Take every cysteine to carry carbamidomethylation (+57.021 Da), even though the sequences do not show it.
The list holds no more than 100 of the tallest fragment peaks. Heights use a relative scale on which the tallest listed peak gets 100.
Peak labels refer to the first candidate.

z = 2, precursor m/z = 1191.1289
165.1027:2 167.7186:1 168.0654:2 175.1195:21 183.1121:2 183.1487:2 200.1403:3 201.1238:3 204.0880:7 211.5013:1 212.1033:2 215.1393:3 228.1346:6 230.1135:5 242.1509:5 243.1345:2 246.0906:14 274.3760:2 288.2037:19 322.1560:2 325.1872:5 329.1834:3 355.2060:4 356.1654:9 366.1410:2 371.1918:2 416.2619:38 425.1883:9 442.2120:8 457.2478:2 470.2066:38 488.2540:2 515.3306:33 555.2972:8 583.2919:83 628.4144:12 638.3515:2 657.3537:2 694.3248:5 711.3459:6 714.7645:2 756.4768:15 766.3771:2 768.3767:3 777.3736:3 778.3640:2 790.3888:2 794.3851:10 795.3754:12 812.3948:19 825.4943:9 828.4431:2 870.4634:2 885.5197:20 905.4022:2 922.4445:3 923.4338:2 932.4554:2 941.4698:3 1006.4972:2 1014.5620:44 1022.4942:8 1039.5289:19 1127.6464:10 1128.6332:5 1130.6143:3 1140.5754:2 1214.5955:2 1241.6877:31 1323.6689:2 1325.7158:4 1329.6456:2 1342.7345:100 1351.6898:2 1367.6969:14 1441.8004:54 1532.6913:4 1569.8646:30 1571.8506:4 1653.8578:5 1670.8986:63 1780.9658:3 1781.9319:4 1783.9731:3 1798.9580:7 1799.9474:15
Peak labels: 175.1195 [y1 +R] | 288.2037 [y2 +L] | 416.2619 [y3 +Q] | 515.3306 [y4 +V] | 628.4144 [y5 +I] | 756.4768 [y6 +Q] | 885.5197 [y7 +E] | 1014.5620 [y8 +E] | 1127.6464 [y9 +L] | 1241.6877 [y10 +N] | 1342.7345 [y11 +T] | 1441.8004 [y12 +V] | 1569.8646 [y13 +Q] | 1670.8986 [y14 +T] | 1798.9580 [y15 +Q] | 356.1654 [b3 +(pyro)-QLM] | 470.2066 [b4 +N] | 583.2919 [b5 +L] | 711.3459 [b6 +Q] | 812.3948 [b7 +T] | 1039.5289 [b9 +QV] | 1140.5754 [b10 +T] | 1367.6969 [b12 +NL] | 1325.7158 [y11-NH3] | 1780.9658 [y15-H2O] | 1781.9319 [y15-NH3] | 694.3248 [b6-NH3] | 794.3851 [b7-H2O] | 795.3754 [b7-NH3] | 922.4445 [b8-H2O] | 923.4338 [b8-NH3] | 1022.4942 [b9-NH3] | 442.2120 [a4] | 555.2972 [a5] | 183.1121 [internal VT-H2O] | 200.1403 [internal NL-CO] | 201.1238 [internal VT] | 212.1033 [internal QT-H2O] | 215.1393 [internal LE-CO] | 228.1346 [internal NL] | 230.1135 [internal QT] | 242.1509 [internal LQ] | 243.1345 [internal LE] | 246.0906 [internal MN] | 329.1834 [internal TQV] | 371.1918 [internal EQI]
Top hit: (pyro)-QLMNLQTQVTNLEEQIVQLR
Posterior probability: 99%
Alternatives: nothing close
Modifications: cyclisation to pyroglutamate on the N-terminus; Calculated mass: 2380.2420 Da; Backbone bonds with an ion: 17 of 19; From protein: Keratin 15 (krt15, B0UYS0); Position in protein: 361-380; Organism: Danio rerio; Measured neutral mass: 2380.243 Da

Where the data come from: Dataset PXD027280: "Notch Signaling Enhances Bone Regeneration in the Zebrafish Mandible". Sample: Danio rerio. Conditions of this sample: material: regenerating mandible tissue. Peptides were generated by digestion with trypsin. Tandem mass spectra were obtained on Q Exactive HF. Where isotope peaks gave a fragment's charge, it was converted to its singly charged m/z.